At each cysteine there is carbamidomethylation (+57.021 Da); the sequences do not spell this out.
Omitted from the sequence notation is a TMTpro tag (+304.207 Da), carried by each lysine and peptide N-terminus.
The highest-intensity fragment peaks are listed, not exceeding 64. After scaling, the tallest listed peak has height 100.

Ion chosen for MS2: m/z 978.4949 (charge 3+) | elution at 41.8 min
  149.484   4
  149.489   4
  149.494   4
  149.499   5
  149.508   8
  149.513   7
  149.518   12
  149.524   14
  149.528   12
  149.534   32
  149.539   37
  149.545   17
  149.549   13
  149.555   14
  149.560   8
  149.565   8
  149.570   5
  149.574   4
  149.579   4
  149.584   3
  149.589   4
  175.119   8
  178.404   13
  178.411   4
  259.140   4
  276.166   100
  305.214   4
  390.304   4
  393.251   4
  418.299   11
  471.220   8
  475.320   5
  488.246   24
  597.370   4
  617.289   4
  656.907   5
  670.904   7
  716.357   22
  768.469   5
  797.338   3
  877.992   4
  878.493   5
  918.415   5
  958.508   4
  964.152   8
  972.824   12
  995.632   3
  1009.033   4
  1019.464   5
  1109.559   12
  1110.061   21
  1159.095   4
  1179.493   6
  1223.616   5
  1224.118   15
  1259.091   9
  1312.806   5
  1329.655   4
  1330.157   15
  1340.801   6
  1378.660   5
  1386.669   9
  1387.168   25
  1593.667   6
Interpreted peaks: y1 +R (175.119); y2 +T (276.166); y4 +PD (488.246); y5 +E (617.289); y6 +V (716.357); y8 +SD (918.415); y9 +T (1019.464); y10 +C (1179.493); y14 (1593.667); y14++ (797.338); b1 +L (418.299); b2 +G (475.320); b5++ +PGR (393.251); b7 +PL (995.632); b9++ +PT (597.370); b10 +F (1340.801); b10++ (670.904); b14++ (877.992); b18++ (1109.559); b19++ +V (1159.095); b20++ +E (1223.616); b22++ +PD (1329.655); y2-NH3 (259.140); y4-NH3 (471.220); b5-NH3 (768.469); a1 (390.304); a10 (1312.806); prec-NH3+++ (972.824); tag ion (305.214); b14++ M+1 (878.493); b18++ M+1 (1110.061); b20++ M+1 (1224.118)
Peptide matches: {"LGPGRPLPTFPTSECTSDVEPDTR": "99%"}
Precursor error: +2.3 ppm
Matched intensity: 51%
Cleavages seen: 14 of 23
Protein match: ATP-dependent RNA helicase DDX54 (DDX54, Q8TDD1)
Protein positions: 59-82
Organism: Homo sapiens
Observed mass: 2932.463 Da

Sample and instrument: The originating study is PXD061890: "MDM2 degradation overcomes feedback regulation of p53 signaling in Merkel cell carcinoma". The sample material stems from Homo sapiens. The proteins underwent trypsin digestion. Instrument used: Orbitrap Fusion Lumos. Fragmentation used: HCD.